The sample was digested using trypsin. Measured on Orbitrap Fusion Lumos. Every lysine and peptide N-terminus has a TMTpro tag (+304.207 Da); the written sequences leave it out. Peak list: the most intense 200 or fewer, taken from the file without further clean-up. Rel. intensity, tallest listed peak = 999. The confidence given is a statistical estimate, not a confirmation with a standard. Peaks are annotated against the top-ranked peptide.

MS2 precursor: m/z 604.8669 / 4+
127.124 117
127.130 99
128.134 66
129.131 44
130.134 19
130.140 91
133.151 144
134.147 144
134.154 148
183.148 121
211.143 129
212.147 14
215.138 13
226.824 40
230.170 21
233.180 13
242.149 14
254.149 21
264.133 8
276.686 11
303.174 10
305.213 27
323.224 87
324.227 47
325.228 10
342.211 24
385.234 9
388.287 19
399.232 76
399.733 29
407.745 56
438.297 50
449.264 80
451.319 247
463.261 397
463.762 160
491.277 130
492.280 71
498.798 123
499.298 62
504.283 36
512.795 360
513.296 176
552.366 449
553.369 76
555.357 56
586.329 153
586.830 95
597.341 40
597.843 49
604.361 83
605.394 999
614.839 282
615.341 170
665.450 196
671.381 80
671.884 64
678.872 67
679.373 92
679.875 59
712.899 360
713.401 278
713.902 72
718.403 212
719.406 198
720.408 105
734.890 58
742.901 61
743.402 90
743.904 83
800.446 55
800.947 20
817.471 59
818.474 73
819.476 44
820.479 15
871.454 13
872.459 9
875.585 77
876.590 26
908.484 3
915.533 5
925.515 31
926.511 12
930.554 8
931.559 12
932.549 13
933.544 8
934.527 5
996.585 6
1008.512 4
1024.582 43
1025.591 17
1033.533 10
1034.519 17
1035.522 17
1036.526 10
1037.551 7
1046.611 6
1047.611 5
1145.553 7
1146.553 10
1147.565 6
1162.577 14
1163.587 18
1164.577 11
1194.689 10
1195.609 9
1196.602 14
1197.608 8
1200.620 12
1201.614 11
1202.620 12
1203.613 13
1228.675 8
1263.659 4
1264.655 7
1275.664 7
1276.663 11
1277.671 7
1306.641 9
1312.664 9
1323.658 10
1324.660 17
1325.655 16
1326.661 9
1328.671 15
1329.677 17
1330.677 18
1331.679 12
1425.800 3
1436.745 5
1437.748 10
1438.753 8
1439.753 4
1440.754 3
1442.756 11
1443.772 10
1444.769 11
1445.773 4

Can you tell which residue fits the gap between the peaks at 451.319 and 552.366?
Gap of 101.047 observed, consistent with residue mass 101.048 for threonine (T).

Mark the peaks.
552.366	y2
463.261	b5 2+
512.795	b6 2+
712.899	b10-H2O 2+
614.839	b8 2+
713.401	b10-H2O 2+ M+1
451.319	y1
665.450	y3
513.296	b6 2+ M+1
615.341	b8 2+ M+1
463.762	b5 2+ M+1
586.329	b7 2+
134.154	reporter
134.147	reporter
133.151	reporter
211.143	internal-PL
183.148	internal-PL-CO
127.124	reporter
127.130	reporter
586.830	b7 2+ M+1
130.140	reporter
671.381	b9 2+
875.585	y5
553.369	y2 M+1
399.232	b4 2+
713.902	b10-H2O 2+ M+2
128.134	reporter
671.884	b9 2+ M+1
555.357	b2
438.297	y5 2+
324.227	internal-PLI
129.131	reporter
1024.582	b6
504.283	b6-NH3 2+
925.515	b5
399.733	b4 2+ M+1
305.213	whole tag
876.590	y5 M+1
342.211	b3 2+
130.134	reporter
1025.591	b6 M+1
212.147	internal-PL M+1
215.138	internal-LT
931.559	y14 2+
926.511	b5 M+1
276.686	y2 2+
325.228	internal-PLI M+1
1228.675	b8
996.585	a6
908.484	b5-NH3

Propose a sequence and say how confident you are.
LHQNQVFGLTVPLITK
Estimated confidence: 99%

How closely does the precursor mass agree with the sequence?
Against the calculated m/z of 604.8698, the error is -4.7 ppm.

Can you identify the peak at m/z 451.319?
The peak at m/z 451.319 is y1: the last residue (K), charge 1+.

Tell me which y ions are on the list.
y1, y2, y3, y5 and y14.